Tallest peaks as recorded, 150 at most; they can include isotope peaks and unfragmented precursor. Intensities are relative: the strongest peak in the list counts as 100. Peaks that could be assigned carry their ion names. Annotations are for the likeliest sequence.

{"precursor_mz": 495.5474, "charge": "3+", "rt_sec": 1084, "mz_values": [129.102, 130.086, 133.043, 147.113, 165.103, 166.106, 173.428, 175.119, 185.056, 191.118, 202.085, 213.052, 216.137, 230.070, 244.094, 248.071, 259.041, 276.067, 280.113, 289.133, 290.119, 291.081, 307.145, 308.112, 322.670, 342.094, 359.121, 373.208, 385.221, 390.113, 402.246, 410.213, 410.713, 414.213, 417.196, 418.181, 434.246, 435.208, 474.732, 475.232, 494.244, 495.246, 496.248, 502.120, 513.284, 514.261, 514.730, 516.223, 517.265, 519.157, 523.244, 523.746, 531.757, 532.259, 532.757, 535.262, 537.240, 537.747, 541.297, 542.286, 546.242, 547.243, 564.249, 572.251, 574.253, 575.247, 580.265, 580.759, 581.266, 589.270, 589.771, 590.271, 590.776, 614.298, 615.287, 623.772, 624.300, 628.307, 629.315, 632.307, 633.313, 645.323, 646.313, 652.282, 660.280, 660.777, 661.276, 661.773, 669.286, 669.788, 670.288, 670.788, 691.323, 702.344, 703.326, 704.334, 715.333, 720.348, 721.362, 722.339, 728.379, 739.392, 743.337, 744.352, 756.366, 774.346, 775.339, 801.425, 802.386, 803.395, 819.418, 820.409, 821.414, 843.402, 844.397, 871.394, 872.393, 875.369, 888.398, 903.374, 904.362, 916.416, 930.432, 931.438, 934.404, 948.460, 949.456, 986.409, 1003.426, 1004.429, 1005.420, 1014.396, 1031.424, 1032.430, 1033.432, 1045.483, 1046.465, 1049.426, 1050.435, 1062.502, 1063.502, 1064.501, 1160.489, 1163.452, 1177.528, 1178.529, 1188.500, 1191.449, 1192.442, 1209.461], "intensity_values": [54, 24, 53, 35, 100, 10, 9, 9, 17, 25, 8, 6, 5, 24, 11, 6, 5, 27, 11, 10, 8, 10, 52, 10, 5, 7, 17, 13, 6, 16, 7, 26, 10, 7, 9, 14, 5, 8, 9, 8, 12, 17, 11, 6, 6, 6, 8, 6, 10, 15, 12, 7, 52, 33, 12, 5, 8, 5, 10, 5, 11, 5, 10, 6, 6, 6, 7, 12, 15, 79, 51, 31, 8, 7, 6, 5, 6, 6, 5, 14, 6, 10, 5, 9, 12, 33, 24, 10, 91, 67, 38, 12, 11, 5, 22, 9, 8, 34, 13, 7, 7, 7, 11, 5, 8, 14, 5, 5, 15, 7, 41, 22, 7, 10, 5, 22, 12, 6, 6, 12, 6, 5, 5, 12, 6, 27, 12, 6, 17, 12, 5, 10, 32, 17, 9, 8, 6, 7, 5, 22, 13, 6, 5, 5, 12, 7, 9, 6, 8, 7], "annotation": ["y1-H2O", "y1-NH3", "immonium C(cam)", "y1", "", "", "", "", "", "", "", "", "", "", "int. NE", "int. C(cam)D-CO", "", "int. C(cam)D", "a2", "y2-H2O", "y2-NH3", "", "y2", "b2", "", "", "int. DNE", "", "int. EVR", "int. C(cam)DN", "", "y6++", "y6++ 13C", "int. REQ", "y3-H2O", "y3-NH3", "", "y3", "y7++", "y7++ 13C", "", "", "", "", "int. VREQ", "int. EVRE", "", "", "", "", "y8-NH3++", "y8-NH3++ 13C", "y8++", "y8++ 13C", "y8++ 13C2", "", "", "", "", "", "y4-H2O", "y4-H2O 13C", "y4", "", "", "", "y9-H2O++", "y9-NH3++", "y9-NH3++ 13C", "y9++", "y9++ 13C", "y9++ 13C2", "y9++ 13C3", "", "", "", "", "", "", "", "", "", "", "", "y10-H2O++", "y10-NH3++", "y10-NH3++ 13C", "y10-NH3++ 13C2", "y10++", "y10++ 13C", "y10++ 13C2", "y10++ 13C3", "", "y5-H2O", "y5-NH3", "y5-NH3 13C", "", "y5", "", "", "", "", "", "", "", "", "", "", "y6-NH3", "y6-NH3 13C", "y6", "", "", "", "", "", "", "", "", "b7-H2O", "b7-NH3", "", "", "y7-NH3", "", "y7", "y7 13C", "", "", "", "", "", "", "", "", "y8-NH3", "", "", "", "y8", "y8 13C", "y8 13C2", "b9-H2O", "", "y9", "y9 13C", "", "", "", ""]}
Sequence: FC(cam)DNEVREQC(cam)K
Confidence in the match: very high
Mods: carbamidomethylation on C2 and carbamidomethylation on C10; Chemical formula: C59H93N19O22S2; Error: +1.3 ppm; Explained intensity: 61%; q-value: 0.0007; Protein match: Acyl-CoA dehydrogenase, C-terminal domain protein (acdA, D5REL3); Residues: 19-29; Protein's organism: Fusobacterium nucleatum; Order not fixed by the main ion series: none

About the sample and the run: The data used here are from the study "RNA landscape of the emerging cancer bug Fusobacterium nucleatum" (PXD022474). The sample is from Fusobacterium nucleatum subsp. nucleatum ATCC 23726. Sample conditions: strain: ATCC 23726. Protease: trypsin. Which instrument and fragmentation? Orbitrap Fusion and HCD.